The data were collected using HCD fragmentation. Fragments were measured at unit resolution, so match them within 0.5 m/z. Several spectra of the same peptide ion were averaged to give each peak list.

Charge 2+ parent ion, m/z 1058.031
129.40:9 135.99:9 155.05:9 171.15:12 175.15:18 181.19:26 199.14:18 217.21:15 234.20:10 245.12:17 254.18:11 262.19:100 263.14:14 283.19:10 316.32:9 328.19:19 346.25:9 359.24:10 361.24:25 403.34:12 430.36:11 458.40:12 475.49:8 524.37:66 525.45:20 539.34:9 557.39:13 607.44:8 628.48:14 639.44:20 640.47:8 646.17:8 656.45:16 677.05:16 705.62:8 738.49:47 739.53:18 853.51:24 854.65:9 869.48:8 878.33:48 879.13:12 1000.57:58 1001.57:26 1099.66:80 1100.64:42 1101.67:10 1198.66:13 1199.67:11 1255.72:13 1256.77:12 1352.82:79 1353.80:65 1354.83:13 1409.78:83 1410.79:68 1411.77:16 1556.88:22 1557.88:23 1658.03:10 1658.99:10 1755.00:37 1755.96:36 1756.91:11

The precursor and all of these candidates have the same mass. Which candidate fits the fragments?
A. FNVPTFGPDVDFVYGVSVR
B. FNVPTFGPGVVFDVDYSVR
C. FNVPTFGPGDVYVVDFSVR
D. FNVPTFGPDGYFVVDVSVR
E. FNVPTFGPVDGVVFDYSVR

B, FNVPTFGPGVVFDVDYSVR.

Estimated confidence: 99%
Interpreted peaks: b(2) (262.19), y(13) (1409.78), y(9) (1099.66), y(12) (1352.82), y(13) iso1 (1410.79), y(4) (524.37), y(12) iso1 (1353.80), y(8) (1000.57), y(16)²⁺ (878.33), y(6) (738.49), y(9) iso1 (1100.64), y(16) (1755.00), y(16) iso1 (1755.96), y(8) iso1 (1001.57), b(3) or y(3) (361.24), y(7) (853.51), y(14) iso1 (1557.88), y(14) (1556.88), y(4) iso1 (525.45), y(5) (639.44), y(6) iso1 (739.53), y(1) (175.15), b(2)-NH3 (245.12), y(12)²⁺ (677.05), y(11)²⁺ (628.48), y(10) (1198.66), y(11) (1255.72), y(11) iso1 (1256.77), b(4) (458.40), a(4) (430.36), y(10) iso1 (1199.67), y(15) iso1 (1658.99), y(15) (1658.03), a(2) (234.20), y(7) iso1 (854.65), y(13)²⁺ (705.62), y(5) iso1 (640.47)